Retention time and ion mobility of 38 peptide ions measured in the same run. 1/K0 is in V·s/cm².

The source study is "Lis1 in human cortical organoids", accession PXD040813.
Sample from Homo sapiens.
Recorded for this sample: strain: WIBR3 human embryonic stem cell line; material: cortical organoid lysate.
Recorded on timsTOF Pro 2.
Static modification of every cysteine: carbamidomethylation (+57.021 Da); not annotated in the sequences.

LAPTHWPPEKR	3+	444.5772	16.7	0.694
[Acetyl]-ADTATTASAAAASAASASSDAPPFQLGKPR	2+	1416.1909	61.4	1.508
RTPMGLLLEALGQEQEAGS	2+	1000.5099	89.0	1.112
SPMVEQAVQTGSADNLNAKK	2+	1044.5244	31.2	1.197
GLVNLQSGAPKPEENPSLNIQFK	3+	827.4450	57.8	0.920
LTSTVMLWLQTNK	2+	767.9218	65.6	1.052
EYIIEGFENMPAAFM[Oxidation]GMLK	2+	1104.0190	93.7	1.179
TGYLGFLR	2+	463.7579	52.6	0.793
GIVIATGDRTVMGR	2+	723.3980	34.7	0.998
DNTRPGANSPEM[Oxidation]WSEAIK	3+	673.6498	38.3	0.830
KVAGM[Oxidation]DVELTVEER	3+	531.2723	30.0	0.798
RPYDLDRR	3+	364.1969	7.4	0.673
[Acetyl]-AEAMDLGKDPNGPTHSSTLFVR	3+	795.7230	53.6	0.954
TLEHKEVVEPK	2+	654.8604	8.2	0.954
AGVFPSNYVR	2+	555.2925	39.1	0.864
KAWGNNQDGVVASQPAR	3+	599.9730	19.2	0.868
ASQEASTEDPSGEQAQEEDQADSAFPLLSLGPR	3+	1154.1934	73.5	1.058
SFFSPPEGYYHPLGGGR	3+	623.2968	54.9	0.842
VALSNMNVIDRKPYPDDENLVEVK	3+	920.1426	54.5	1.007
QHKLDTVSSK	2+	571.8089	2.6	0.850
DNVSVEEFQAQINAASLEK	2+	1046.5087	63.8	1.151
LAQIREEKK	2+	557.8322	3.9	0.875
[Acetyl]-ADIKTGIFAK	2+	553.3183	45.0	0.873
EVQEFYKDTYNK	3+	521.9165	25.7	0.805
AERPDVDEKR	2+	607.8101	4.0	0.896
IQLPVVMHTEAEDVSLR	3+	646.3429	58.9	0.825
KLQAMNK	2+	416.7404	3.1	0.735
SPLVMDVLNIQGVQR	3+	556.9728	70.5	0.800
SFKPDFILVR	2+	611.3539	53.0	0.929
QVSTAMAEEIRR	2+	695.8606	23.6	0.969
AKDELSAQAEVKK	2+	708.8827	8.3	0.966
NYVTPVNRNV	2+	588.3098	23.8	0.859
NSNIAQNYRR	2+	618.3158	7.1	0.889
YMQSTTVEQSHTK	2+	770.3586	8.6	1.025
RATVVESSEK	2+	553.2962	3.7	0.850
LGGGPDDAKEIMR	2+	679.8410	26.3	0.967
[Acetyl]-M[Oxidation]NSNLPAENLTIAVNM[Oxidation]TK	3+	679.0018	60.4	0.877
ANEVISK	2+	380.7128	5.0	0.718